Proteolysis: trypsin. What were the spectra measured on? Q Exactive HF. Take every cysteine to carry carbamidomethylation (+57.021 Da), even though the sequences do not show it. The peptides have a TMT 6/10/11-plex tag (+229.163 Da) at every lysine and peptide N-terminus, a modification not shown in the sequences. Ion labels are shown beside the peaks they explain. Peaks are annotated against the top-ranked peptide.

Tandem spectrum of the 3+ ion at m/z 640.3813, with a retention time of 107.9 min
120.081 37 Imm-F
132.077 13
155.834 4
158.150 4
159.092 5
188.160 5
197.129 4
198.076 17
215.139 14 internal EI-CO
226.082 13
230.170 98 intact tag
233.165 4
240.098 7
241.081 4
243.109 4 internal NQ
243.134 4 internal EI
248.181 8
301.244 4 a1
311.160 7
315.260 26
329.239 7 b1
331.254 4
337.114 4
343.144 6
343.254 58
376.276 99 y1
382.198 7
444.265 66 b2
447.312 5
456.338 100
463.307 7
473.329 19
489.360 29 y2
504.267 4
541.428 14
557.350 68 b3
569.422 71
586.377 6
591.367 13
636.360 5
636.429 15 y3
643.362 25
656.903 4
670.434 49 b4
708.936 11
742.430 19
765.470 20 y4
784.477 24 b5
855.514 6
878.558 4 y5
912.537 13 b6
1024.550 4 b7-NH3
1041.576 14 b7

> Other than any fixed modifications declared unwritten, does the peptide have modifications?
None.

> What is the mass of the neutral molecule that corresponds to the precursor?
Multiplying (m/z − 1.00728) by 3 gives a neutral mass of 1918.122 Da.

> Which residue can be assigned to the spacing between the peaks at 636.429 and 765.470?
Spacing 129.041 -> glutamate (E), residue mass 129.043.

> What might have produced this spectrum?
VDLLNQEIEFLK
Confidence in the match: 0.99

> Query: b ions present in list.
b1, b2, b3, b4, b5, b6 and b7.

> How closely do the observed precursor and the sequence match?
The mass error is +2.1 ppm, as the calculated m/z is 640.3800.

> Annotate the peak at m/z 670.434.
The signal at m/z 670.434 corresponds to b4, namely the first 4 residues (VDLL), charge 1+.

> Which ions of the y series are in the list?
y1, y2, y3, y4 and y5.